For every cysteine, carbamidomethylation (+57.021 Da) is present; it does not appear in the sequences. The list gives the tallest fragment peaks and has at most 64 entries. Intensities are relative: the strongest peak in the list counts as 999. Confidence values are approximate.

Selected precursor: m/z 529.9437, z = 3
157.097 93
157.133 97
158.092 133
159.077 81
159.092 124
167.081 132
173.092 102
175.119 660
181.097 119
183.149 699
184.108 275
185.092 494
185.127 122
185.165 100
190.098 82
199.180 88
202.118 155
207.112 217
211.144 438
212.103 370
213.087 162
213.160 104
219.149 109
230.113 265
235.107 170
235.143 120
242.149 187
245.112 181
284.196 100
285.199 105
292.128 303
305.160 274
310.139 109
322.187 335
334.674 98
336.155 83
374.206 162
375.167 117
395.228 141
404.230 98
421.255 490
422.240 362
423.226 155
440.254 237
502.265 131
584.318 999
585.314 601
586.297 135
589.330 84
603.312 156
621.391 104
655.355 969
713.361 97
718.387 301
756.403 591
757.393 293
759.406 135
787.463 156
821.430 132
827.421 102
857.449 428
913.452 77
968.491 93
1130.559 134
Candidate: QTPIYQTTAYVFR, 99%
Modified residues: none
Formula: C74H110N18O21
From protein: O-acetylhomoserine aminocarboxypropyltransferase (SPO1431, Q5LTI3)
Position in protein: 28-40
Organism: Ruegeria pomeroyi
Neutral mass: 1586.809 Da
Matched peaks: 175.119 (y1); 322.187 (y2); 421.255 (y3); 584.318 (y4); 655.355 (y5); 756.403 (y6); 857.449 (y7); 230.113 (b2); 440.254 (b4); 603.312 (b5); 158.092 (y1-NH3); 305.160 (y2-NH3); 404.230 (y3-NH3); 968.491 (y8-NH3); 1130.559 (y9-H2O); 212.103 (b2-H2O); 213.087 (b2-NH3); 310.139 (b3-NH3); 422.240 (b4-H2O); 423.226 (b4-NH3); 713.361 (b6-H2O); 202.118 (a2); 173.092 (internal TA); 183.149 (internal PI-CO); 207.112 (internal AY-CO); 211.144 (internal PI); 235.107 (internal AY); 292.128 (internal YQ); 336.155 (internal TAY); 374.206 (internal PIY); 502.265 (internal PIYQ)

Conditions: The study covers Alteromonas macleodii and Ruegeria pomeroyi DSS-3. Sample conditions: strain: DSS-3; material: cells; medium: glucose + acetate. Enzyme used for proteolysis: trypsin. Spectra from Orbitrap Fusion.